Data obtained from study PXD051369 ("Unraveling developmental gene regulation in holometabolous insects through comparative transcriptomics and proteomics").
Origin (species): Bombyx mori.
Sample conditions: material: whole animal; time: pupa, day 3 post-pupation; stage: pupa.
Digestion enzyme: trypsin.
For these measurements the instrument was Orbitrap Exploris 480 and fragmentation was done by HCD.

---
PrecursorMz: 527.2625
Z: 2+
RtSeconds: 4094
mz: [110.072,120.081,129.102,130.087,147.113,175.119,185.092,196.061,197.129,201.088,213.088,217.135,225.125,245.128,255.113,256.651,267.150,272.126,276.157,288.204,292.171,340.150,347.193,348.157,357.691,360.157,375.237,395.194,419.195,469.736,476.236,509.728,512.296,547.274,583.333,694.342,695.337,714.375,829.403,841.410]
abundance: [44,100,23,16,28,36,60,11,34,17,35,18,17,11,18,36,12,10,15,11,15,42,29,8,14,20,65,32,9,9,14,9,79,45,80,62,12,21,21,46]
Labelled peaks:
y5 583.333
y4 512.296
y3 375.237
immonium H 110.072
b3 340.150
y1 175.119
y4++ 256.651
a2 197.129
y7 829.403
y6 714.375
b2 225.125
y5++ 292.171
y6++ 357.691
y2 288.204
Top candidate: (-17.03)-QLDMAHSLR 99%
Calculated mass: 1052.5073 Da
Precursor error: +3.0 ppm
Matched intensity: 44%
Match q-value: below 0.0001
Protein: Phosphoribosylaminoimidazole carboxylase (732910, Q1HQ66)
Location: 406-414
Taxon: Bombyx mori
Observed mass: 1052.510 Da
Likely also present: DPFFAEAEK [z=2] - y1 147.113, b2 213.088, y2 276.157, y3 347.193, b3 360.157, y4 476.236, y5 547.274, y6 694.342, y7 841.410